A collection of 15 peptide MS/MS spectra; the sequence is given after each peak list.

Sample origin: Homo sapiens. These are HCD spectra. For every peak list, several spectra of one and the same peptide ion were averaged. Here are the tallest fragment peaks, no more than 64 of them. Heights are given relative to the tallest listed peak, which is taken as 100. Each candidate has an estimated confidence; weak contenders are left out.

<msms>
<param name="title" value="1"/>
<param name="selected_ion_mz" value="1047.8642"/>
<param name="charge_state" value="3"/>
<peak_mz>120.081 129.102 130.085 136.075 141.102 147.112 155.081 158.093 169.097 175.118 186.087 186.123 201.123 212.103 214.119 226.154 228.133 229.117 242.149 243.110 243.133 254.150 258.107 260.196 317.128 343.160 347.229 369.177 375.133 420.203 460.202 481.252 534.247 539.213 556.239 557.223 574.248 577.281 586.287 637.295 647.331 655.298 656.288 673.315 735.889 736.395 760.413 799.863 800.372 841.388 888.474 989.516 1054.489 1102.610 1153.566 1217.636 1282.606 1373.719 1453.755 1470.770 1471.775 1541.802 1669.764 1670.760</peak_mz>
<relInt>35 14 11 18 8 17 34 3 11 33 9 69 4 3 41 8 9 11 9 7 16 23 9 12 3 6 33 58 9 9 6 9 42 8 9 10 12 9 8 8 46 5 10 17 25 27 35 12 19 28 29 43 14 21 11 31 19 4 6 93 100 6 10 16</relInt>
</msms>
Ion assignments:
m/z 175.12: y1
m/z 420.20: y3
m/z 534.25: y4
m/z 647.33: y5
m/z 760.41: y6
m/z 888.47: y7
m/z 989.52: y8
m/z 1102.61: y9
m/z 1217.64: y10
m/z 1373.72: y12
m/z 1470.77: y13
m/z 735.89: y13 2+
m/z 1541.80: y14
m/z 158.09: y1-NH3
m/z 1453.76: y13-NH3
m/z 254.15: internal PGV
m/z 317.13: internal MNA
m/z 343.16: internal NVE
m/z 369.18: internal PGVD
m/z 375.13: internal EMN
m/z 736.40: y13 2+ iso1
m/z 1471.78: y13 iso1
Proposed peptide: LRNVSTGDVNVEMNAAPGVDLTQLLNNMR (high)
Chemical formula: C130H221N41O45S2

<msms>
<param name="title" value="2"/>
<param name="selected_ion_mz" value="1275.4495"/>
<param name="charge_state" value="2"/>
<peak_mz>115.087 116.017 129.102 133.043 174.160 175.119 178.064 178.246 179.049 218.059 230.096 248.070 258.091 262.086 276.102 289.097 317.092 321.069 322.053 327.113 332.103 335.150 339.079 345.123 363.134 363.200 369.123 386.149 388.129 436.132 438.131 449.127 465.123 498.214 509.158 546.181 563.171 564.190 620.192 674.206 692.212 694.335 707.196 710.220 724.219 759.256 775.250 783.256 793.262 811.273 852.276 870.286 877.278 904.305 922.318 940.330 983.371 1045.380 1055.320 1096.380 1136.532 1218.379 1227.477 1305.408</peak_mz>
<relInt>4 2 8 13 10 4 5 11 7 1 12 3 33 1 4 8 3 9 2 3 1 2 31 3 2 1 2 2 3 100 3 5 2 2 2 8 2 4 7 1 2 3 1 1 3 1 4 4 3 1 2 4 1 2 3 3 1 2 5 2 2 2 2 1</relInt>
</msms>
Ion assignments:
m/z 179.05: y1
m/z 339.08: y2
m/z 436.13: y3
m/z 564.19: y4
m/z 724.22: y5
m/z 1055.32: y9
m/z 1218.38: y10
m/z 1305.41: y11
m/z 710.22: b7
m/z 811.27: b8
m/z 1045.38: b10
m/z 321.07: y2-H2O
m/z 546.18: y4-H2O
m/z 707.20: y5-NH3
m/z 388.13: b4-H2O
m/z 692.21: b7-H2O
m/z 793.26: b8-H2O
m/z 940.33: b9-H2O
m/z 1227.48: b12-H2O
m/z 218.06: internal C(+57.02)G
m/z 230.10: internal PC(+57.02)-CO
m/z 248.07: internal SC(+57.02)
m/z 258.09: internal PC(+57.02)
m/z 289.10: internal C(+57.02)Q
m/z 332.10: internal GGGC(+57.02)
m/z 386.15: internal C(+57.02)QP
m/z 449.13: internal C(+57.02)C(+57.02)Q
m/z 465.12: internal GSC(+57.02)C(+57.02)
m/z 133.04: imm C(cam)
Proposed peptide: TGSC(+57.02)C(+57.02)GSTFSSLSYGGGC(+57.02)C(+57.02)QPC(+57.02)C(+57.02) (very high)
Chemical formula: C97H148N30O39S6

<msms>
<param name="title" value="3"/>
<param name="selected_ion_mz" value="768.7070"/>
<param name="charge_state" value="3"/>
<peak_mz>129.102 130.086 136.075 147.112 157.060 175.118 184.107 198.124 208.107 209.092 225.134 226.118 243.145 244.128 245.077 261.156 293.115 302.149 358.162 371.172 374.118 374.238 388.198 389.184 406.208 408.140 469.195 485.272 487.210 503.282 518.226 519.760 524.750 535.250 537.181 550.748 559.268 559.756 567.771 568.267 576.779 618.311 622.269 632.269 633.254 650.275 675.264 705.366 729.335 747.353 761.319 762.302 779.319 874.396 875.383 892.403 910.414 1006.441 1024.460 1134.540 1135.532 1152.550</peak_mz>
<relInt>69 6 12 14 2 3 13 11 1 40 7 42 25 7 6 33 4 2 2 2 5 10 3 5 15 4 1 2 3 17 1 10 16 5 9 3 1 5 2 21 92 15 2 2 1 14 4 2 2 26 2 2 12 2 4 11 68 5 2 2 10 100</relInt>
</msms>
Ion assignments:
m/z 147.11: y1
m/z 261.16: y2
m/z 374.24: y3
m/z 503.28: y4
m/z 618.31: y5
m/z 747.35: y6
m/z 910.41: y7
m/z 519.76: y8 2+
m/z 129.10: y1-H2O
m/z 130.09: y1-NH3
m/z 243.15: y2-H2O
m/z 244.13: y2-NH3
m/z 485.27: y4-H2O
m/z 729.34: y6-H2O
m/z 892.40: y7-H2O
m/z 1152.55: precursor 2+
m/z 358.16: internal DEI
m/z 374.12: internal EDE
m/z 408.14: internal EDY
m/z 487.21: internal EDEI
m/z 537.18: internal YEDE
m/z 136.08: imm Y
Proposed peptide: M(+15.99)QDLVEDYKKKYEDEINK (high)
Chemical formula: C100H158N24O36S

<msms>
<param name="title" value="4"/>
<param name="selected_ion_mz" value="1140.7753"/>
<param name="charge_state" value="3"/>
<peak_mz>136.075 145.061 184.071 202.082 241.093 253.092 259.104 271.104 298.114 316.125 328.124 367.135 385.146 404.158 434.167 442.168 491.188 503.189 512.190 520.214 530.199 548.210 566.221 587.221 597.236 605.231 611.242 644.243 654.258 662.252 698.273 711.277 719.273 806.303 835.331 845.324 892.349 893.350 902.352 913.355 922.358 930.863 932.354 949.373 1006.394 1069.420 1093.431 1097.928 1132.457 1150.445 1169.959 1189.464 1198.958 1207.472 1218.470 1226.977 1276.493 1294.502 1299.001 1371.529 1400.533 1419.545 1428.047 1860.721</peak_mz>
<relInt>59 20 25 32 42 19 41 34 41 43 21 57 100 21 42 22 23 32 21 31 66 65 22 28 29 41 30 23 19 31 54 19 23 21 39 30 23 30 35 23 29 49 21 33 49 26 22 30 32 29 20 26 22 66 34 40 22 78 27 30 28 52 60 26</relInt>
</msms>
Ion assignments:
m/z 611.24: y7
m/z 698.27: y8
m/z 835.33: y9
m/z 892.35: y10
m/z 949.37: y11
m/z 1006.39: y12
m/z 1093.43: y13
m/z 1150.45: y14
m/z 1207.47: y15
m/z 1294.50: y16
m/z 845.32: y21 2+
m/z 902.35: y23 2+
m/z 1860.72: y24
m/z 930.86: y24 2+
m/z 1069.42: y27 2+
m/z 1097.93: y28 2+
m/z 1169.96: y30 2+
m/z 1226.98: y32 2+
m/z 1299.00: y34 2+
m/z 1428.05: y38 2+
m/z 202.08: b3
m/z 259.10: b4
m/z 316.13: b5
m/z 566.22: b7
m/z 932.35: y11-NH3
m/z 1189.46: y15-H2O
m/z 1276.49: y16-H2O
m/z 893.35: y23-H2O 2+
m/z 922.36: y24-NH3 2+
m/z 1218.47: y32-NH3 2+
m/z 1419.55: y38-NH3 2+
m/z 184.07: b3-H2O
m/z 241.09: b4-H2O
m/z 298.11: b5-H2O
m/z 385.15: b6-H2O
m/z 548.21: b7-H2O
m/z 605.23: b8-H2O
m/z 662.25: b9-H2O
m/z 719.27: b10-H2O
m/z 806.30: b11-H2O
m/z 1198.96: b33-H2O 2+
m/z 145.06: internal GS
m/z 136.08: imm Y
Proposed peptide: GGSGGSYGGGSGSGGGSGGGYGGGSGGGHSGGSGGGHSGGSGGNY (very high)
Chemical formula: C131H186N50O60

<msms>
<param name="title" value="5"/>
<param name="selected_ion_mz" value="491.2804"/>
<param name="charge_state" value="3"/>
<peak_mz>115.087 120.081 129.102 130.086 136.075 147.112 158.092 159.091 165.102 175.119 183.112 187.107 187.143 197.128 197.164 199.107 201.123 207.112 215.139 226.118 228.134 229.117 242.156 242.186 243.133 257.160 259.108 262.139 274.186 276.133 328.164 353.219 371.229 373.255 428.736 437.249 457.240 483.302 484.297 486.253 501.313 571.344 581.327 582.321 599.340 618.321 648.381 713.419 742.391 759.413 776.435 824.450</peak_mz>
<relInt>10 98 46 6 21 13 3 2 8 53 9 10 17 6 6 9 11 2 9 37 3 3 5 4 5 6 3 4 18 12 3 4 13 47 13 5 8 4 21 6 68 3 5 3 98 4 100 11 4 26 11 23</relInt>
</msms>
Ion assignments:
m/z 175.12: y1
m/z 274.19: y2
m/z 373.26: y3
m/z 501.31: y4
m/z 648.38: y5
m/z 776.44: y6
m/z 437.25: y7 2+
m/z 242.19: b2
m/z 371.23: b3
m/z 599.34: b5
m/z 824.45: b7
m/z 158.09: y1-NH3
m/z 257.16: y2-NH3
m/z 483.30: y4-H2O
m/z 759.41: y6-NH3
m/z 428.74: y7-NH3 2+
m/z 353.22: b3-H2O
m/z 581.33: b5-H2O
m/z 571.34: a5
m/z 201.12: internal ID-CO
m/z 215.14: internal IE-CO
m/z 226.12: internal PQ
m/z 228.13: internal QV
m/z 229.12: internal ID
m/z 243.13: internal IE
m/z 276.13: internal QF
m/z 120.08: imm F
m/z 582.32: b5-H2O iso1
Proposed peptide: KIEIDPQFQVVR (very high)
Chemical formula: C67H110N18O19

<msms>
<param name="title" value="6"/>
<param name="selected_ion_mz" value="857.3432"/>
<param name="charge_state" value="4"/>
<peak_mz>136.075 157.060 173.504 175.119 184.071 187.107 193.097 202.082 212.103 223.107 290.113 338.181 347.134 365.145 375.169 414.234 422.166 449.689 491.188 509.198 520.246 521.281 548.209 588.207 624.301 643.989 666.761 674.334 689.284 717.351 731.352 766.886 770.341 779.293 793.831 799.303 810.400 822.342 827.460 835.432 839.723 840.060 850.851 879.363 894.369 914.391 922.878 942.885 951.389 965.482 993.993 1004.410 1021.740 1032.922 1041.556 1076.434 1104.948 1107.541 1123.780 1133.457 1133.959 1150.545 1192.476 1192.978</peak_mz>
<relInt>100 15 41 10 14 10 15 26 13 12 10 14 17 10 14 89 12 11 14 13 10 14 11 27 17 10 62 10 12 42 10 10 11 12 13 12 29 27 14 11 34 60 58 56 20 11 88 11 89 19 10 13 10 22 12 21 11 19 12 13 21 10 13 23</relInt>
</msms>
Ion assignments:
m/z 793.83: y18 2+
m/z 822.34: y19 2+
m/z 850.85: y20 2+
m/z 879.36: y21 2+
m/z 951.39: y23 2+
m/z 1104.95: y26 2+
m/z 1133.46: y27 2+
m/z 1123.78: y40 3+
m/z 365.15: b4
m/z 509.20: b6
m/z 942.89: y23-NH3 2+
m/z 290.11: b3-H2O
m/z 347.13: b4-H2O
m/z 491.19: b6-H2O
m/z 548.21: b7-H2O
m/z 184.07: internal GSG-H2O
m/z 202.08: internal GSG
m/z 136.08: imm Y
m/z 1133.96: y27 2+ iso1
Proposed peptide: GSYGSGGSSYGSGGGSYGSGGGGGGHGSYGSGSSSGGYRGG (high)
Chemical formula: C137H192N46O59

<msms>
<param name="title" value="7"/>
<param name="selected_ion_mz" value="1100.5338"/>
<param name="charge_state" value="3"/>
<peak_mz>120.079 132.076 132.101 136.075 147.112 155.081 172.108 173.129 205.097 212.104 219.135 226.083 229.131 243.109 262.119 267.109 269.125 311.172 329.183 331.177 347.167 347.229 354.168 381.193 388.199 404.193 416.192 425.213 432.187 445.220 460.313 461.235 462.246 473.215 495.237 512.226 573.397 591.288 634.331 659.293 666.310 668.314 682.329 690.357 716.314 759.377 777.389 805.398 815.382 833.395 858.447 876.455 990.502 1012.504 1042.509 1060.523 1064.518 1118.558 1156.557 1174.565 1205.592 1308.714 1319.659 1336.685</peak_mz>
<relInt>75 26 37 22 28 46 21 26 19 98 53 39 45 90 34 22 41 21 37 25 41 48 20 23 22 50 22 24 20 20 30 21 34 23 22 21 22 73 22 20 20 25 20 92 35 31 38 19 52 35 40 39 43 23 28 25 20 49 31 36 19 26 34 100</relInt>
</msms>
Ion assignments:
m/z 132.10: y1
m/z 219.14: y2
m/z 461.24: y4
m/z 1012.50: y9
m/z 1336.69: y13
m/z 1205.59: y26 2+
m/z 205.10: b2
m/z 262.12: b3
m/z 833.40: b10
m/z 1060.52: b13
m/z 1174.57: b15
m/z 329.18: y3-H2O
m/z 1319.66: y13-NH3
m/z 659.29: b8-H2O
m/z 716.31: b9-H2O
m/z 815.38: b10-H2O
m/z 1042.51: b13-H2O
m/z 1156.56: b15-H2O
m/z 805.40: a10
m/z 212.10: internal GGP
m/z 269.13: internal GGPG
m/z 311.17: internal PGGV
m/z 416.19: internal PGGFG
m/z 425.21: internal PGGVGG
m/z 462.25: internal PGGIH
m/z 591.29: internal PGGIHE
m/z 120.08: imm F
m/z 136.08: imm Y
Proposed peptide: FGGFGGPGGVGGLGGPGGFGPGGYPGGIHEVSVNQSL (high)
Chemical formula: C149H215N41O45

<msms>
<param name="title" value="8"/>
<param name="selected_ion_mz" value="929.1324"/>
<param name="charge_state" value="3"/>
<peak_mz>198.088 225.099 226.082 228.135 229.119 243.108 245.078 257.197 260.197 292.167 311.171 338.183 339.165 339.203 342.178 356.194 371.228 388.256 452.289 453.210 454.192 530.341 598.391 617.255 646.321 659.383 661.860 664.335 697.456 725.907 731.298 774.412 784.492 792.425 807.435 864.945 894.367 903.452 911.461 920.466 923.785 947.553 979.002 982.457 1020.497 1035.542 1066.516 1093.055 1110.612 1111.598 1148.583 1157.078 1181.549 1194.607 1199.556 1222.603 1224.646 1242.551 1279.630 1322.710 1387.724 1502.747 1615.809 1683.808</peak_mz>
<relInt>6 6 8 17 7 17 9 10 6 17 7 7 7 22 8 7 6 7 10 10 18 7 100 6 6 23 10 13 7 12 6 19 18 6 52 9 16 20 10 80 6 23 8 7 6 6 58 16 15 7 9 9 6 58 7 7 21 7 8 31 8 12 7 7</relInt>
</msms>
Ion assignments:
m/z 530.34: y4
m/z 659.38: y5
m/z 774.41: y6
m/z 903.45: y7
m/z 1066.52: y8
m/z 1194.61: y9
m/z 1322.71: y10
m/z 661.86: y10 2+
m/z 725.91: y11 2+
m/z 807.44: y12 2+
m/z 864.95: y13 2+
m/z 979.00: y15 2+
m/z 1035.54: y16 2+
m/z 1093.06: y17 2+
m/z 1157.08: y18 2+
m/z 1222.60: y19 2+
m/z 1279.63: y20 2+
m/z 228.14: b2
m/z 342.18: b3
m/z 920.47: y14-H2O 2+
m/z 1148.58: y18-NH3 2+
m/z 229.12: internal DL
m/z 245.08: internal ED
m/z 257.20: internal KK
m/z 292.17: internal YK
Proposed peptide: LNNMQDLVEDYKKKYEDEINKR (very high)
Chemical formula: C120H193N33O41S

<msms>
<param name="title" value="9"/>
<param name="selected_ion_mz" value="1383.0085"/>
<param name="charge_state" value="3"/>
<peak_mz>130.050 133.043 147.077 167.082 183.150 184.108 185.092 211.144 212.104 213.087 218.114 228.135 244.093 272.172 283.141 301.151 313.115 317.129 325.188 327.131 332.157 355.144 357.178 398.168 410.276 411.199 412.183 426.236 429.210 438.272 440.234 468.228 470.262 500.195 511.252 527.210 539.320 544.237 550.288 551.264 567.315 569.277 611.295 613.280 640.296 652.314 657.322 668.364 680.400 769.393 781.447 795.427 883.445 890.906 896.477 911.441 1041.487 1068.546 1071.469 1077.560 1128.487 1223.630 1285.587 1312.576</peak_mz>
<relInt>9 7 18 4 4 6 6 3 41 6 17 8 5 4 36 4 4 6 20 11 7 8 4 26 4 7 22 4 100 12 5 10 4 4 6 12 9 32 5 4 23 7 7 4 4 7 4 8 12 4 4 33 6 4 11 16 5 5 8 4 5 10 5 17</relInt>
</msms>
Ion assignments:
m/z 147.08: y1
m/z 218.11: y2
m/z 332.16: y3
m/z 429.21: y4
m/z 544.24: y5
m/z 657.32: y6
m/z 1223.63: y11
m/z 611.30: b5
m/z 911.44: b9
m/z 1071.47: b10
m/z 1128.49: b11
m/z 613.28: b12 2+
m/z 1312.58: b13
m/z 130.05: y1-NH3
m/z 411.20: y4-H2O
m/z 412.18: y4-NH3
m/z 527.21: y5-NH3
m/z 640.30: y6-NH3
m/z 883.45: a9
m/z 167.08: internal PS-H2O
m/z 183.15: internal PL-CO
m/z 184.11: internal PN-CO
m/z 185.09: internal PS
m/z 211.14: internal PL
m/z 212.10: internal PN
m/z 213.09: internal DP
m/z 228.14: internal LN
m/z 244.09: internal NE
m/z 283.14: internal PNA
m/z 301.15: internal SVN
m/z 317.13: internal GVC(+57.02)
m/z 325.19: internal PLN
m/z 327.13: internal DPN
m/z 355.14: internal PPC(+57.02)
m/z 357.18: internal NLE
m/z 398.17: internal DPNA
m/z 426.24: internal TPLN
m/z 438.27: internal PLNL
m/z 468.23: internal PPC(+57.02)I
m/z 470.26: internal LNLE
m/z 567.32: internal PLNLE
m/z 569.28: internal PPC(+57.02)IT
m/z 652.31: internal PSPPC(+57.02)I
m/z 680.40: internal PLNLEI
m/z 133.04: imm C(cam)
Proposed peptide: SFGYRSGGVC(+57.02)GPSPPC(+57.02)ITTVSVNESLLTPLNLEIDPNAQ (high)
Chemical formula: C179H284N48O61S2

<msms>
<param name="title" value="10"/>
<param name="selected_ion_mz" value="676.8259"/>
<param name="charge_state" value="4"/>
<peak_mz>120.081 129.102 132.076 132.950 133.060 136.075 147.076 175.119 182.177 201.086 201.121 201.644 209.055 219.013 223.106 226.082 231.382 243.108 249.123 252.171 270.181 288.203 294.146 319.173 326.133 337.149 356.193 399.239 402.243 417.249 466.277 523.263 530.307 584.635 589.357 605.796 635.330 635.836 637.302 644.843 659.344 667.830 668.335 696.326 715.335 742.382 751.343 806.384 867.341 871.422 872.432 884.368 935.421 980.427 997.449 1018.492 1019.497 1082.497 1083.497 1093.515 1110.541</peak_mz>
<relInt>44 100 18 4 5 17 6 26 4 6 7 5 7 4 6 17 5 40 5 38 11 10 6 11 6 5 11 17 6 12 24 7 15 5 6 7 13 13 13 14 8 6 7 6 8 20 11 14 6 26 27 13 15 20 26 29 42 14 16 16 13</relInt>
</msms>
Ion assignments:
m/z 175.12: y1
m/z 288.20: y2
m/z 402.24: y3
m/z 530.31: y4
m/z 659.34: y5
m/z 806.38: y6
m/z 935.42: y7
m/z 1082.50: y8
m/z 605.80: y9 2+
m/z 871.42: y13 2+
m/z 742.38: y6-CH4SO
m/z 1018.49: y8-CH4SO
m/z 356.19: internal QNL
m/z 120.08: imm F
m/z 1083.50: y8 iso1
Proposed peptide: DNTRM(+15.99)TLDDFRIKFEM(+15.99)EQNLR (very high)
Chemical formula: C113H182N34O39S2

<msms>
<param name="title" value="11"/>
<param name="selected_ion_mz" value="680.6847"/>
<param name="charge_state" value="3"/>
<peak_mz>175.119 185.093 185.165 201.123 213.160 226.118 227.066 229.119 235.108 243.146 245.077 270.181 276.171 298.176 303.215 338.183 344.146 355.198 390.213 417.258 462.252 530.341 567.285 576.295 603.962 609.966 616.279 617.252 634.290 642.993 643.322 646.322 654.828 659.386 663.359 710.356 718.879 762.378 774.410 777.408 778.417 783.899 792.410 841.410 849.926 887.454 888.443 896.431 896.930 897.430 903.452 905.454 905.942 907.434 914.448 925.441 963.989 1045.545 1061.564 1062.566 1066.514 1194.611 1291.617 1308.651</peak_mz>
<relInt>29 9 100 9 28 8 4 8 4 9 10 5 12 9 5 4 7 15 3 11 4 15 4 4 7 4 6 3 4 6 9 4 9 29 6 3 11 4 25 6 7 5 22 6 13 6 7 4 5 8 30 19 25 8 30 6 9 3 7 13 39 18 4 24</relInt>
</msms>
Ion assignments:
m/z 175.12: y1
m/z 303.22: y2
m/z 417.26: y3
m/z 530.34: y4
m/z 659.39: y5
m/z 774.41: y6
m/z 903.45: y7
m/z 1066.51: y8
m/z 1194.61: y9
m/z 1308.65: y10
m/z 654.83: y10 2+
m/z 718.88: y11 2+
m/z 792.41: y12 2+
m/z 849.93: y13 2+
m/z 914.45: y14 2+
m/z 609.97: y14 3+
m/z 963.99: y15 2+
m/z 642.99: y15 3+
m/z 213.16: b2
m/z 1291.62: y10-NH3
m/z 646.32: y10-NH3 2+
m/z 783.90: y12-NH3 2+
m/z 841.41: y13-NH3 2+
m/z 905.94: y14-NH3 2+
m/z 185.17: a2
m/z 201.12: internal VE-CO
m/z 227.07: internal ED-H2O
m/z 229.12: internal VE
m/z 243.15: internal KN
m/z 245.08: internal ED
m/z 276.17: internal FK
m/z 344.15: internal VED
m/z 390.21: internal FKN
m/z 643.32: y15 3+ iso1
Proposed peptide: LVEDFKNKYEDEINKR (very high)
Chemical formula: C90H142N24O30

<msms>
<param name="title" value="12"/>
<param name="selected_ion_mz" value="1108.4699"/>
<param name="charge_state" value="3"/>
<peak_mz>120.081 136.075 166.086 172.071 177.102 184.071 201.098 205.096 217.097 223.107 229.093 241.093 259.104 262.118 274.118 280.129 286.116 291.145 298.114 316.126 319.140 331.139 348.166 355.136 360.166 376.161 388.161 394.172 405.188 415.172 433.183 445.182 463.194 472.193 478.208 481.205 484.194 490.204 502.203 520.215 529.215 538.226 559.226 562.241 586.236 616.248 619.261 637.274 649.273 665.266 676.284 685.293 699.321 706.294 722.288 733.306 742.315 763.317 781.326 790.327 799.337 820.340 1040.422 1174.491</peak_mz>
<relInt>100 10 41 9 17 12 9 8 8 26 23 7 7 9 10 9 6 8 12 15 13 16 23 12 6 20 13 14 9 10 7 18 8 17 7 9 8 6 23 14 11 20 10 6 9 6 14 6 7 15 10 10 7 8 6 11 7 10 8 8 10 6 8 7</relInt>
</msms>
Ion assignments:
m/z 166.09: y1
m/z 223.11: y2
m/z 280.13: y3
m/z 394.17: y5
m/z 481.21: y6
m/z 538.23: y7
m/z 685.29: y8
m/z 742.32: y9
m/z 799.34: y10
m/z 1174.49: y15
m/z 463.19: b6
m/z 520.22: b7
m/z 205.10: y2-H2O
m/z 262.12: y3-H2O
m/z 319.14: y4-H2O
m/z 781.33: y10-H2O
m/z 184.07: b3-H2O
m/z 331.14: b4-H2O
m/z 388.16: b5-H2O
m/z 445.18: b6-H2O
m/z 502.20: b7-H2O
m/z 665.27: b8-H2O
m/z 722.29: b9-H2O
m/z 1040.42: b13-H2O
m/z 172.07: internal GGG
m/z 229.09: internal GGGG
m/z 259.10: internal GSGG
m/z 120.08: imm F
m/z 136.08: imm Y
Proposed peptide: GSGFGGGYGGGGFGGGGFGGGGFGGGGIGGGGFGGFGSGGGGF (high)
Chemical formula: C148H191N43O47

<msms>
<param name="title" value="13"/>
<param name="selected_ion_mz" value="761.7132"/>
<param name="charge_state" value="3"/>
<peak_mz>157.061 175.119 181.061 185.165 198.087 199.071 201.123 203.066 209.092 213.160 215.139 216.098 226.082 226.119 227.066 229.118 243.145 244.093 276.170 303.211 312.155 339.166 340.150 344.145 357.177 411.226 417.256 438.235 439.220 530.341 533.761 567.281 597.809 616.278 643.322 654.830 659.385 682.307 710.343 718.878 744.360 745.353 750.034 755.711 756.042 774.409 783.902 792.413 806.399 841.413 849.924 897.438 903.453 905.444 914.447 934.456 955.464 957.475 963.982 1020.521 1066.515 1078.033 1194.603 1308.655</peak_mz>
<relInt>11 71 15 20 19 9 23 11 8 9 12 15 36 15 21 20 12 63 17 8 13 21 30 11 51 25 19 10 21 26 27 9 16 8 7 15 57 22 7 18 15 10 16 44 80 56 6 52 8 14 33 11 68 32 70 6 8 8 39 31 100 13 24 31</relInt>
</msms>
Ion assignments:
m/z 175.12: y1
m/z 303.21: y2
m/z 417.26: y3
m/z 530.34: y4
m/z 659.39: y5
m/z 774.41: y6
m/z 903.45: y7
m/z 1066.52: y8
m/z 533.76: y8 2+
m/z 1194.60: y9
m/z 597.81: y9 2+
m/z 1308.66: y10
m/z 654.83: y10 2+
m/z 718.88: y11 2+
m/z 792.41: y12 2+
m/z 849.92: y13 2+
m/z 914.45: y14 2+
m/z 963.98: y15 2+
m/z 1020.52: y16 2+
m/z 1078.03: y17 2+
m/z 244.09: b2
m/z 357.18: b3
m/z 783.90: y12-NH3 2+
m/z 841.41: y13-NH3 2+
m/z 905.44: y14-H2O 2+
m/z 955.46: y15-NH3 2+
m/z 226.08: b2-H2O
m/z 227.07: b2-NH3
m/z 339.17: b3-H2O
m/z 340.15: b3-NH3
m/z 438.24: b4-H2O
m/z 439.22: b4-NH3
m/z 567.28: b5-H2O
m/z 682.31: b6-H2O
m/z 957.48: b8-H2O
m/z 216.10: a2
m/z 755.71: precursor-H2O 3+
m/z 756.04: precursor-NH3 3+
m/z 185.17: internal LV-CO
m/z 201.12: internal DL-CO
m/z 213.16: internal LV
m/z 229.12: internal DL
m/z 243.15: internal KN
m/z 276.17: internal FK
m/z 344.15: internal VED
Proposed peptide: QDLVEDFKNKYEDEINKR (very high)
Chemical formula: C99H155N27O35

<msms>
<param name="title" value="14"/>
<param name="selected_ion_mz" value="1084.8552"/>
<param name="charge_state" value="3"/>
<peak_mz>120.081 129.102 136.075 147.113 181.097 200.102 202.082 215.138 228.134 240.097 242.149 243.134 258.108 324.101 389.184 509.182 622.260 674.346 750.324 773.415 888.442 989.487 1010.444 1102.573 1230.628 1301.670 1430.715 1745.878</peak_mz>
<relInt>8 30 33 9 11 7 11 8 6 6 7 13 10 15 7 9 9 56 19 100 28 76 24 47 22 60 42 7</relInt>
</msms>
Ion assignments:
m/z 674.35: y5
m/z 773.42: y6
m/z 888.44: y7
m/z 989.49: y8
m/z 1102.57: y9
m/z 1230.63: y10
m/z 1301.67: y11
m/z 1430.72: y12
m/z 324.10: b2
m/z 509.18: b4
m/z 622.26: b5
m/z 750.32: b6
m/z 1010.44: b8
m/z 243.13: y2-H2O
m/z 200.10: internal AQ
m/z 202.08: internal SN
m/z 215.14: internal IT
m/z 228.13: internal NL
m/z 240.10: internal QE-H2O
m/z 242.15: internal QL
m/z 258.11: internal QE
m/z 389.18: internal LQM(+15.99)
m/z 136.08: imm Y
Proposed peptide: YC(+57.02)GQLQM(+15.99)IQEQISNLEAQITDVRQEIE (very high)
Chemical formula: C136H222N38O50S2

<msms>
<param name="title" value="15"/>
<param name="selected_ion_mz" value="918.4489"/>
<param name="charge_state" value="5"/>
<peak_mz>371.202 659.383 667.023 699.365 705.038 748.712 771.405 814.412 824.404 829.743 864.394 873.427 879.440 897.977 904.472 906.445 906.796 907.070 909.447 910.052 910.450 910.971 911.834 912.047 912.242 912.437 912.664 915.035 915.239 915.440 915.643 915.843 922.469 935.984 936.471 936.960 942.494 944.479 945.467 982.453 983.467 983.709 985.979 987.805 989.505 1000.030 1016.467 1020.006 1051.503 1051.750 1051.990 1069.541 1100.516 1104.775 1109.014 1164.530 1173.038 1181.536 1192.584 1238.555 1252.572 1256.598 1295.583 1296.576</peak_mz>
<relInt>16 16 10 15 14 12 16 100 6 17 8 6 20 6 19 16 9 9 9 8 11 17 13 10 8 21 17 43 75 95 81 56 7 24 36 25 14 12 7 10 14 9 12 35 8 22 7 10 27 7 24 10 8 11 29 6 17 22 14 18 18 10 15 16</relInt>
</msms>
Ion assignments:
m/z 659.38: y5
m/z 814.41: y12 2+
m/z 985.98: y15 2+
m/z 1051.50: y16 2+
m/z 1109.01: y17 2+
m/z 1173.04: y18 2+
m/z 1238.56: y19 2+
m/z 1295.58: y20 2+
m/z 1016.47: y24 3+
m/z 371.20: b3
m/z 942.49: b8
m/z 771.41: b13 2+
m/z 879.44: b15 2+
m/z 935.98: b16 2+
m/z 1000.03: b17 2+
m/z 667.02: b17 3+
m/z 705.04: b18 3+
m/z 748.71: b19 3+
m/z 829.74: b21 3+
m/z 873.43: b22 3+
m/z 906.45: b23 3+
m/z 987.81: b25 3+
m/z 1164.53: y18-NH3 2+
m/z 915.04: precursor-NH3 5+
m/z 915.24: precursor-NH3 5+ iso1
m/z 915.44: precursor-NH3 5+ iso2
m/z 915.64: precursor-NH3 5+ iso3
m/z 936.47: b16 2+ iso1
m/z 936.96: b16 2+ iso2
m/z 1051.99: y16 2+ iso1
Proposed peptide: RVDQLKSDQSRLDSELKNMQDMVEDYRNKYEDEINKR (high)
Chemical formula: C190H311N59O69S2